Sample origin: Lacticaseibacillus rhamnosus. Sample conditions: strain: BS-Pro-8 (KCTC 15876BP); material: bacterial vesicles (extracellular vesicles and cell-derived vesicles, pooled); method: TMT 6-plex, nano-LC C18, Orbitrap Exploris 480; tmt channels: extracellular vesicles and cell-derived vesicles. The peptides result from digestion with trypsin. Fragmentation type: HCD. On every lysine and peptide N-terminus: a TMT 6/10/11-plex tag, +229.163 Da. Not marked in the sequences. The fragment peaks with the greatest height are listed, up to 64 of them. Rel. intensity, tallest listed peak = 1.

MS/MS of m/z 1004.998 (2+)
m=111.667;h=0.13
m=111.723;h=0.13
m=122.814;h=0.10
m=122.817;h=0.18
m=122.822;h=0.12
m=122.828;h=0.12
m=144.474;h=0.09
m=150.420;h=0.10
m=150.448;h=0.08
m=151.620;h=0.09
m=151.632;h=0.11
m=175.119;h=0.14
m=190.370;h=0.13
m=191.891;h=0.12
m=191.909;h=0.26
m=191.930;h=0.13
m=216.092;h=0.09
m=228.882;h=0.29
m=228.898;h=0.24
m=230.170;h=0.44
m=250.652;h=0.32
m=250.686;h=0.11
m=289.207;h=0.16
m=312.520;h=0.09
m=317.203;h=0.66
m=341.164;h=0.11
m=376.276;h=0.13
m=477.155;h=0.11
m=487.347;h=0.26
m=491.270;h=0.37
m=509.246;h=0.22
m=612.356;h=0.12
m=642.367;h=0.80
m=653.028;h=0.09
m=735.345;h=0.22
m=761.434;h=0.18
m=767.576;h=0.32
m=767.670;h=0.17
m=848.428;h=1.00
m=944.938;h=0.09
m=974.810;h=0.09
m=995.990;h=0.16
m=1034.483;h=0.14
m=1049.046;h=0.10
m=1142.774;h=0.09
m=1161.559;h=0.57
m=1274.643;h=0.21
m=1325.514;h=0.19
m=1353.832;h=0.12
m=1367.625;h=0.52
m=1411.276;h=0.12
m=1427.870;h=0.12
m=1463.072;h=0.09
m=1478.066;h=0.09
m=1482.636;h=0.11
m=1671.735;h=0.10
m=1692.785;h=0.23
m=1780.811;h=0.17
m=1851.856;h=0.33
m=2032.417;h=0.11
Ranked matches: {"SPLN[Deamidated]GFEADLPENGYR": 0.99}
Mods: deamidation on N4 | Formula: C86[13C]4H134N21[15N]O30 | Calculated monoisotopic mass: 2007.9741 Da
What each peak is:
- 848.428: y7
- 642.367: b4
- 317.203: b1
- 1161.559: b9
- 1367.625: y12
- 230.170: tag ion
- 1692.785: y15
- 509.246: y4
- 735.345: y6
- 1274.643: b10
- 995.990: parent-18^2+
- 289.207: a1
- 1034.483: y9
- 175.119: y1
- 1482.636: y13